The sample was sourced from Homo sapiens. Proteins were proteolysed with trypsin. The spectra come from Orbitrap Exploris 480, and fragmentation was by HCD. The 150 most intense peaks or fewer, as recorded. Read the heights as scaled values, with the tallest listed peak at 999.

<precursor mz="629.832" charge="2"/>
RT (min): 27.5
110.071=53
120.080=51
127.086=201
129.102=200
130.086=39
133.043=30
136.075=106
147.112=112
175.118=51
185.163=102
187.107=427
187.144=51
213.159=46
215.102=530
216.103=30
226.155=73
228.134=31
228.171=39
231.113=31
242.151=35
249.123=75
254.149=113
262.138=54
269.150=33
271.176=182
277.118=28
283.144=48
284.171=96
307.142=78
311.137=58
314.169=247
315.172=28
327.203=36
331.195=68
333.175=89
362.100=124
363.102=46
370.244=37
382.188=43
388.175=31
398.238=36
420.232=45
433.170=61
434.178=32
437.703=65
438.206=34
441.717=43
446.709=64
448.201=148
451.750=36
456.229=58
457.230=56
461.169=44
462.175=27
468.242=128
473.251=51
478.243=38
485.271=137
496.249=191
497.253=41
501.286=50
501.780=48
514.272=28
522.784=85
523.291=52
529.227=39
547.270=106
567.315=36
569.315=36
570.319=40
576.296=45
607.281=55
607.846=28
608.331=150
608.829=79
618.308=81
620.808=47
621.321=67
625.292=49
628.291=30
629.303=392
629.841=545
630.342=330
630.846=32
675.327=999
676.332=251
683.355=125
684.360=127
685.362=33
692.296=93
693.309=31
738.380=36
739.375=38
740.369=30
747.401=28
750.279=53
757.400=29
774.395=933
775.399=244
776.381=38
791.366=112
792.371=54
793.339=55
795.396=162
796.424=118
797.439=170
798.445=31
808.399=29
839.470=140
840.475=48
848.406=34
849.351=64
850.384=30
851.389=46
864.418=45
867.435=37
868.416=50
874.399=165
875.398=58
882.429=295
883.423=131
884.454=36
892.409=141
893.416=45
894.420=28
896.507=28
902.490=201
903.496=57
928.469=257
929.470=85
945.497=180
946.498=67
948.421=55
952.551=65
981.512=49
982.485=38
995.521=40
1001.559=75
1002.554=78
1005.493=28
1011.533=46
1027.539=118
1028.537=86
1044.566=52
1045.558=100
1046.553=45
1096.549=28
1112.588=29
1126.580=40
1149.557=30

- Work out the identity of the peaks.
  129.102 y1-18, 130.086 y1-17, 147.112 y1, 187.107 a2, 215.102 b2, 216.103 b2 13C, 228.134 int. VGA, 262.138 y2, 271.176 int. VK(+43.01), 314.169 b3, 315.172 b3 13C, 327.203 int. VGAV, 333.175 y3, 370.244 int. VVK(+43.01), 448.201 y4, 468.242 b4-17, 473.251 y9(2+), 485.271 b4, 514.272 y10-17(2+), 522.784 y10(2+), 547.270 y5, 567.315 b5-17, 618.308 y6, 621.321 p-17(2+), 675.327 y7, 676.332 y7 13C, 774.395 y8, 775.399 y8 13C, 928.469 y9-17, 929.470 y9-17 13C, 945.497 y9, 946.498 y9 13C, 1027.539 y10-17, 1028.537 y10-17 13C, 1044.566 y10

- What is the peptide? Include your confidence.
  - DVVK(+43.01)VGAVDADK | very likely, 90%

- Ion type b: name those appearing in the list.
  b2, b3 and b4.